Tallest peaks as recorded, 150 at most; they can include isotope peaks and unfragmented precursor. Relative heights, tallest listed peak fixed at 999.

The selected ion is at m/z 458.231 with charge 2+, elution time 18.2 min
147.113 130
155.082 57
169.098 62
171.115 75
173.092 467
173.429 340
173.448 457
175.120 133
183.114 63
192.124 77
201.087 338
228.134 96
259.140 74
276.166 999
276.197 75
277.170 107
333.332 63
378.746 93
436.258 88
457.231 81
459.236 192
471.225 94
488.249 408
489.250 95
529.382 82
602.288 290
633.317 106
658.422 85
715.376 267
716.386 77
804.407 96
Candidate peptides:
- AEINPDTR, probability 99%
Chemical formula: C37H62N12O15
Calculated mass: 914.4458 Da
Cleavages seen: 5 of 7
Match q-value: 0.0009
From protein: Small ribosomal subunit protein uS13 (rpsM, Q18CI0)
Position in protein: 37-44
Protein's organism: Clostridioides difficile
Order not shown by the fragments: A1-E2, P5-D6
Labelled peaks: y1 = 175.120 | y2 = 276.166 | y4 = 488.249 | y5 = 602.288 | y6 = 715.376 | b2 = 201.087 | y2-NH3 = 259.140 | y4-NH3 = 471.225 | a2 = 173.092 | int(IN) = 228.134 | y2 isotope = 277.170 | y4 isotope = 489.250 | y6 isotope = 716.386

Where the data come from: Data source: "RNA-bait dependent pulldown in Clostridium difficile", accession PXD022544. Source organism: Clostridioides difficile 630. Recorded for this sample: strain: 630; material: cell lysate; extract: RNA-bait pull-down eluate (streptavidin beads). Enzyme: trypsin. Precursors were fragmented using HCD; instrument: Orbitrap Fusion.